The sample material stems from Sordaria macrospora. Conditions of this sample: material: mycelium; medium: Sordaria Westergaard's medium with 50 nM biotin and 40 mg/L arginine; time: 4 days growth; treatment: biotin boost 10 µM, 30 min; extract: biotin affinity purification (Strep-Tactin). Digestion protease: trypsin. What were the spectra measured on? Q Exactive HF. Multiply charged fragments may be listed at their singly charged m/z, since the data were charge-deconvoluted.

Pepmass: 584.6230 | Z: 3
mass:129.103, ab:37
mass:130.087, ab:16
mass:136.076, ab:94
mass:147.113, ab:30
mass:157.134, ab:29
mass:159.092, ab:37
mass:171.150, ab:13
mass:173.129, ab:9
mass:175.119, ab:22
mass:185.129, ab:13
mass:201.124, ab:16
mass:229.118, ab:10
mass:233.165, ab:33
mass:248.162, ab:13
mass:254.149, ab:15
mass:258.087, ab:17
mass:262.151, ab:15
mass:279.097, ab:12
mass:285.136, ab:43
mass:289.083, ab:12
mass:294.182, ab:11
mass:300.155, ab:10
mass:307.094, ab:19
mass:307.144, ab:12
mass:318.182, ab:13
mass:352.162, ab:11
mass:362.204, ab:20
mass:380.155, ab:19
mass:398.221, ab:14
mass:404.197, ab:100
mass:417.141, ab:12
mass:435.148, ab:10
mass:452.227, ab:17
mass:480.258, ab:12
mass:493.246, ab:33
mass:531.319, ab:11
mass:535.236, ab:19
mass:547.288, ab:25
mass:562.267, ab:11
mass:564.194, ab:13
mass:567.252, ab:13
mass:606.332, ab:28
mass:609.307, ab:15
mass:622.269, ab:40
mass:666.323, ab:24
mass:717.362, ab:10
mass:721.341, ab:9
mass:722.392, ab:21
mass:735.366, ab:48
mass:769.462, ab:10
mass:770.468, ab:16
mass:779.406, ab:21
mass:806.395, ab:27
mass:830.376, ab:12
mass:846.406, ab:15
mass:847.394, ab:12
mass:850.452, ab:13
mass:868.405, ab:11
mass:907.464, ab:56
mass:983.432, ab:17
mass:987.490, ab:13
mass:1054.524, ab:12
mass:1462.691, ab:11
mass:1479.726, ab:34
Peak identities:
m/z 147.113: y1
m/z 307.144: y2
m/z 404.197: y3
m/z 535.236: y4
m/z 622.269: y5
m/z 735.366: y6
m/z 806.395: y7
m/z 562.267: b6
m/z 847.394: b9
m/z 130.087: y1-NH3
m/z 830.376: b9-NH3
m/z 129.103: a2
m/z 136.076: imm Y
Leading candidate: VGNYAGVEGVALSMPC(+57.02)K
Estimated probability: 0.99
Chemical formula: C75H122N20O24S2; Theoretical neutral mass: 1750.8382 Da; Precursor mass error: +5.1 ppm; Explained intensity: 33%; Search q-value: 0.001; Source protein: L-lactate dehydrogenase (SMACR_01412, A0A8S8ZVU1)